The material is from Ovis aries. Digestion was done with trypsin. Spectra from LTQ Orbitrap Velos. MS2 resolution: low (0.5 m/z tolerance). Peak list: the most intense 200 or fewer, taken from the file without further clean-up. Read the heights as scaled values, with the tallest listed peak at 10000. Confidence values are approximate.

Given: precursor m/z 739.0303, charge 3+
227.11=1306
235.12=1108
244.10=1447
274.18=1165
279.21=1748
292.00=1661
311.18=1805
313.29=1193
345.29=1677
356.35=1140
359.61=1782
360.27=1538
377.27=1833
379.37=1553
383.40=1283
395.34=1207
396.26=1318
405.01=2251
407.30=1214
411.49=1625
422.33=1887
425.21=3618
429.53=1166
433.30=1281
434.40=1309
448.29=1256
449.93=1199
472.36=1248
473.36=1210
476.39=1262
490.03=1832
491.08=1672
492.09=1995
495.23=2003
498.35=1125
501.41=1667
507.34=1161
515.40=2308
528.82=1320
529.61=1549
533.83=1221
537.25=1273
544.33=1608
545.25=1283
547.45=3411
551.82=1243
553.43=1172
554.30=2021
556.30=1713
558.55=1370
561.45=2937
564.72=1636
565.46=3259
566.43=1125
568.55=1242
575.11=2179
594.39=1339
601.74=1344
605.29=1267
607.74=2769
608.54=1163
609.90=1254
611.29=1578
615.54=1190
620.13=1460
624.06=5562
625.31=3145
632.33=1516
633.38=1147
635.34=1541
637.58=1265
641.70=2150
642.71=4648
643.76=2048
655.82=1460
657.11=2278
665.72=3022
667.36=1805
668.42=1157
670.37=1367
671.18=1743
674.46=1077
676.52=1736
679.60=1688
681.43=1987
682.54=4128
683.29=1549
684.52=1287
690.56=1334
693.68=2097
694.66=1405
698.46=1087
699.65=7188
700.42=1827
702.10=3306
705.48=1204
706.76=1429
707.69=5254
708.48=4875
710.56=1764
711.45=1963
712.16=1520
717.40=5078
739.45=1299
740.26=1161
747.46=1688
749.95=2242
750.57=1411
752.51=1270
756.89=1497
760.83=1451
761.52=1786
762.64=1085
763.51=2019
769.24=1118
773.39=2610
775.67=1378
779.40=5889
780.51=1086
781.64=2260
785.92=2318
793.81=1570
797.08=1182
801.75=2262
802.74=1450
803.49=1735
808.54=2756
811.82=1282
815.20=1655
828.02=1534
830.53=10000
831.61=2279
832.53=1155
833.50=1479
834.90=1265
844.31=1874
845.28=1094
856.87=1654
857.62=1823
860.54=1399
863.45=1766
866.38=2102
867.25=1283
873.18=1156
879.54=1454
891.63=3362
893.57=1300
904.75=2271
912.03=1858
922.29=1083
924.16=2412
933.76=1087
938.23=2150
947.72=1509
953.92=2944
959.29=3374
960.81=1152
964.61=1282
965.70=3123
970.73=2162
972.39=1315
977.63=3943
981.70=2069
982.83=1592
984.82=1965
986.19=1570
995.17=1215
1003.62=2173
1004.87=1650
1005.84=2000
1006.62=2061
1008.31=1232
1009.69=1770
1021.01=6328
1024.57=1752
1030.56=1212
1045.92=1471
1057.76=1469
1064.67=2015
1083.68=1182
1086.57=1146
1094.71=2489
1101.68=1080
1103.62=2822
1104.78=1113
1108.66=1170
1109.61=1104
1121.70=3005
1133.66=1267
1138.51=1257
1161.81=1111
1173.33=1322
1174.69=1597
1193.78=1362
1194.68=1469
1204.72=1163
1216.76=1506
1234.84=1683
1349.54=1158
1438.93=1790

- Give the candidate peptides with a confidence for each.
  YQEAKDVFLGSFLYEYSR (99%)

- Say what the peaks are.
  425.21 y3 | 554.30 y4 | 717.40 y5 | 830.53 y6 | 1064.67 y8 | 1121.70 y9 | 561.45 y9++ | 1234.84 y10 | 981.70 b8 | 1094.71 b9 | 693.68 b12++ | 1021.01 b17++ | 977.63 y7 or b16++ | 982.83 b8 13C

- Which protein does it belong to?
  Albumin (ALB, P14639), residues 342 to 359; the same sequence is also encoded elsewhere (other genes: 1).

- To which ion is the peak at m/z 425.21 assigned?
  The m/z 425.21 peak is y3, meaning the last 3 residues (YSR), charge 1+.